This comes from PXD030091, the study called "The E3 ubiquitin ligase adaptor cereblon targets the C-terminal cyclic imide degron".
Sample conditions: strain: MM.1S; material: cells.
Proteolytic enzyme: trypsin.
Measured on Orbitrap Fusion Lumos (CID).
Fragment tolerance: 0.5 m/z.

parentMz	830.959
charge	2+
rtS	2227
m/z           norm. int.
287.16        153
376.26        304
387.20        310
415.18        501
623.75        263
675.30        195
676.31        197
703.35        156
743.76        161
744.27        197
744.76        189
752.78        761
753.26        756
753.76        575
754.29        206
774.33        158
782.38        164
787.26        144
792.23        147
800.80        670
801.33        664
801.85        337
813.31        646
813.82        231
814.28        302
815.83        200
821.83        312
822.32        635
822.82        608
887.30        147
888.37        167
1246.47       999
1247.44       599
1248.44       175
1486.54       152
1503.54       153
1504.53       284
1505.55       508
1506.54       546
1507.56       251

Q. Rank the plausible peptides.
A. [TMT6plex]-GQPSSSNAGNK[TMT6plex]R, probability 99%

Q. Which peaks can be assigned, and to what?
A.
y4+	703.35
y5+	774.33
y6+	888.37
y10+	1246.47
y10++	623.75
b1+	287.16
b2+	415.18
b7+	887.30
a2+	387.20
prec-H2O++	822.32
prec-NH3++	822.82
y10+ isotope	1247.44

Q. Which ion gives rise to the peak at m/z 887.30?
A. The peak at m/z 887.30 is the ion b7+, which here means the first 7 residues (GQPSSSN), charge 1+.

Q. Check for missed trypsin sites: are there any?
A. 1 missed, following K11.